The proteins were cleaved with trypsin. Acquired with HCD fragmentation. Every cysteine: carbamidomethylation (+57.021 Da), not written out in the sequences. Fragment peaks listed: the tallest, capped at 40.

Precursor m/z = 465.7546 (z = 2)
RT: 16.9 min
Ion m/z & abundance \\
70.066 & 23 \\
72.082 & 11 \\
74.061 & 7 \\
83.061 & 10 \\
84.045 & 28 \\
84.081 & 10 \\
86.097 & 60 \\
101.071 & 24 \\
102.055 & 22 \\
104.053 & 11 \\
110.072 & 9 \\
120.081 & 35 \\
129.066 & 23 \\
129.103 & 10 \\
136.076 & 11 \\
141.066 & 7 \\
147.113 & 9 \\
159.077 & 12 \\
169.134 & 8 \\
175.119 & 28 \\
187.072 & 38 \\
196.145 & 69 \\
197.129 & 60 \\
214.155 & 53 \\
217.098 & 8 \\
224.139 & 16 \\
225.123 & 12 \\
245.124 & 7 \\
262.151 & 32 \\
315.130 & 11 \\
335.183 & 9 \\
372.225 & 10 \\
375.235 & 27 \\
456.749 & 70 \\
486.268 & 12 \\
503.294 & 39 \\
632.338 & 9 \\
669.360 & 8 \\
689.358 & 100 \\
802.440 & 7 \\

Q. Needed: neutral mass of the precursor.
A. 929.495 Da = 2 × (m/z − 1.00728).

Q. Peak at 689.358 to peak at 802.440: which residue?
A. The match is leucine or isoleucine (L/I): gap 113.082, residue mass 113.084.

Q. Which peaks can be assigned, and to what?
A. 175.119 [y1+], 262.151 [y2+], 375.235 [y3+], 503.294 [y4+], 632.338 [y5+], 689.358 [y6+], 802.440 [y7+], 669.360 [b6+], 245.124 [y2-NH3+], 486.268 [y4-NH3+], 224.139 [b2-H2O+], 225.123 [b2-NH3+], 101.071 [a1+], 214.155 [a2+], 456.749 [precursor-H2O++], 159.077 [GE-CO internal], 187.072 [GE internal], 315.130 [GEQ internal], 84.045 [immonium E-H2O], 86.097 [immonium L/I], 102.055 [immonium E]

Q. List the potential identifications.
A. QIGEQLSR (secure)

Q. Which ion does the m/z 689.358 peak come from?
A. The ion observed at m/z 689.358 is y6+. It represents the last 6 residues (GEQLSR), charge 1+.

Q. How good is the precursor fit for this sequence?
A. The m/z calculates to 465.7538, so the error is +1.7 ppm.